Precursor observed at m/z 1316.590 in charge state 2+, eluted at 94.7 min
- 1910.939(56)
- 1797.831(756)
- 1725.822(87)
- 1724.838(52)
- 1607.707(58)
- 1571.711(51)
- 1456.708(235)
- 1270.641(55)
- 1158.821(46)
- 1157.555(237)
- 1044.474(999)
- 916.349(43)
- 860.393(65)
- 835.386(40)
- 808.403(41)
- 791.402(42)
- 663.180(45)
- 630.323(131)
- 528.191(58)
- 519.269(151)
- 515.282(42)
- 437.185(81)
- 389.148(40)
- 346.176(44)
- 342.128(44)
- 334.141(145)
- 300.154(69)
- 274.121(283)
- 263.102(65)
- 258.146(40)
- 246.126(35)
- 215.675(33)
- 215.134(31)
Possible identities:
1. FDALDC[+57.0215]LPEDGELLPSPEDC[+57.0215]ALR (very strong, 99%)
Mods: carbamidomethylation on C6 and carbamidomethylation on C20
Matched intensity: 80%
Bond coverage: 11 of 22
Protein: Ubiquitin-like modifier-activating enzyme 7 (UBA7, P41226)
Location: 389-411
Peak identities:
m/z 246.126: C[+57.0215]L-CO internal
m/z 263.102: b2
m/z 274.121: C[+57.0215]L internal
m/z 300.154: DAL internal
m/z 334.141: b3
m/z 342.128: PED internal
m/z 389.148: LDC[+57.0215] internal
m/z 519.269: y4
m/z 528.191: PEDGE internal
m/z 860.393: y7
m/z 1044.474: y9
m/z 1157.555: y10
m/z 1270.641: y11
m/z 1456.708: y13
m/z 1571.711: y14
m/z 1797.831: y16
m/z 1910.939: y17

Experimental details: The sample is from Homo sapiens. Conditions of this sample: clinical group: rheumatoid arthritis; material: CD56+ NK cells; method: LC-MS/MS Q Exactive. Fragmented by HCD.